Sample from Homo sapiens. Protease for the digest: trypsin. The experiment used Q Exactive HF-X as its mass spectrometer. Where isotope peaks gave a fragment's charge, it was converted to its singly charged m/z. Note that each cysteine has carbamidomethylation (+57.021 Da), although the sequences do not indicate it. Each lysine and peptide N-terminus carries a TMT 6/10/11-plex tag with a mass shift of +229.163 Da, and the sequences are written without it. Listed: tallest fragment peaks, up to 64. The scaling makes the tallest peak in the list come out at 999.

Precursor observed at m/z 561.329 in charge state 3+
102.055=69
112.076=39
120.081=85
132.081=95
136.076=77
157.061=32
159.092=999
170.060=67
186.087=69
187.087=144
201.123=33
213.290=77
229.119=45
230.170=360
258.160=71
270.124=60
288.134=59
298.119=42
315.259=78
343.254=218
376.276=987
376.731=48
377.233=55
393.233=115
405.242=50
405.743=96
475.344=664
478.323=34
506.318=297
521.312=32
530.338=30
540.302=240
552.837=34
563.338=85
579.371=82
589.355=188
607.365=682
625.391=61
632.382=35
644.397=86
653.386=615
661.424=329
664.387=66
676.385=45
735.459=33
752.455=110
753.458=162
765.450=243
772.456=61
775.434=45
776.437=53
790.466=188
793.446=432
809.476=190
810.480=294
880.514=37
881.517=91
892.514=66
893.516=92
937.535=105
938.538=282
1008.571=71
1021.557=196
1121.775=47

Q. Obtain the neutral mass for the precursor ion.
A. Using (m/z − 1.00728) × 3, the mass is 1680.965 Da.

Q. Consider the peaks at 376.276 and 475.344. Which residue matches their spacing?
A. They sit 99.068 apart, and that matches valine (V) (residue mass 99.068).

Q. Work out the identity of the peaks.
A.
376.28: y1
475.34: y2
661.42: y3
790.47: y4
343.25: b1
506.32: b2
607.37: b3
793.45: b4
892.51: b5
1021.56: b6
644.40: y3-17
772.46: y4-18
589.36: b3-18
775.43: b4-18
315.26: a1
478.32: a2
579.37: a3
765.45: a4
201.12: internal-VE-28
229.12: internal-VE
270.12: internal-TW-18
288.13: internal-TW
102.06: Imm-E
136.08: Imm-Y
159.09: Imm-W
230.17: cleaved tag

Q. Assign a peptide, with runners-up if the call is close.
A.
1. LYTWVEWVK: 0.99

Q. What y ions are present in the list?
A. y1, y2, y3 and y4.

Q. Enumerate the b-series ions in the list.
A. b1, b2, b3, b4, b5 and b6.

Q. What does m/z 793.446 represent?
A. Peak m/z 793.446 -> b4: the first 4 residues (LYTW), charge 1+.